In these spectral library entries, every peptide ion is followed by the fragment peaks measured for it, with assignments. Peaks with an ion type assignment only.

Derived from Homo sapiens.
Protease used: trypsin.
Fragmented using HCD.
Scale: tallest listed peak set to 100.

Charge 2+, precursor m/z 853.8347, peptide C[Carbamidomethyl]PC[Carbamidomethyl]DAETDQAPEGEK
133.04	9	a1
147.11	8	y1
187.07	8	internal DA
230.10	13	a2
258.09	18	b2
333.18	20	y3
373.12	8	internal PC[Carbamidomethyl]D
416.18	17	internal TDQA
418.12	17	b3
533.14	23	b4
559.27	100	y5
604.19	22	b5
630.31	16	y6
758.36	17	y7
773.82	35	y14^2+
844.83	37	parent-H2O^2+
873.39	15	y8
974.44	38	y9
1103.47	25	y10
1148.41	7	b10
1174.51	22	y11
1289.54	15	y12
Assignment confidence: 99%

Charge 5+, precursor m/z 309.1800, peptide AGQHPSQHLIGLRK
101.07	9	a2
110.07	100	imm. H
129.07	10	b2
129.10	8	y1-H2O
323.15	8	internal GQH
383.57	15	y10^3+
418.78	16	y7^2+
450.21	20	internal QHPS
473.32	71	y4
526.32	13	y9^2+
574.85	18	y10^2+
586.40	59	y5
699.49	21	y6
836.55	9	y7
Assignment confidence: 99%

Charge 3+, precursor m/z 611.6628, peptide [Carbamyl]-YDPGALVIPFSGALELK
120.08	18	imm. F
129.10	12	y1-H2O
136.08	49	imm. Y
147.11	12	y1
155.08	15	internal PG
179.08	69	a1
207.08	37	b1
217.13	30	internal PF-CO
226.12	41	internal PGA
245.13	14	internal PF
260.20	13	y2
322.10	11	b2
339.20	57	internal PGAL
341.15	9	internal DPGA
438.27	61	internal PGALV
460.22	12	internal PFSGA
476.18	13	b4
481.27	32	y9^2+
547.21	35	b5
551.35	19	internal PGALVI
630.38	15	y6
717.41	44	y7
864.48	26	y8
961.53	100	y9
1074.61	18	y10
Assignment confidence: 99%

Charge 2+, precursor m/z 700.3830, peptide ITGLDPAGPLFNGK
120.08	3	imm. F
129.10	3	y1-H2O
143.12	6	internal GL-CO
159.08	5	internal TG
171.11	3	internal GL
187.14	23	a2
197.13	8	b2-H2O
204.13	6	y2
215.14	24	b2
254.15	30	b3-H2O
272.16	19	b3
286.14	8	internal GLD
318.18	8	y3
387.19	29	internal TGLD
450.75	14	y9^2+
465.25	8	y4
500.27	15	b5
675.38	13	y6
715.38	5	y7-NH3
732.40	31	y7
803.44	9	y8
900.49	100	y9
1015.52	26	y10
1185.64	11	y12
Assignment confidence: 99%

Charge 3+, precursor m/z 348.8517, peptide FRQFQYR
112.09	3	imm. R-NH3
120.08	100	imm. F
136.08	7	imm. Y
157.11	5	y1-H2O
158.09	9	y1-NH3
175.12	20	y1
216.62	4	b3^2+
287.15	23	b2-NH3
304.18	22	b2
321.16	6	y2-NH3
338.18	57	y2
404.24	13	a3
415.21	6	b3-NH3
440.73	25	y6-NH3^2+
448.23	3	y3-H2O
449.22	46	y3-NH3
466.24	24	y3
551.31	8	a4
579.31	15	b4
613.31	4	y4
Assignment confidence: 99%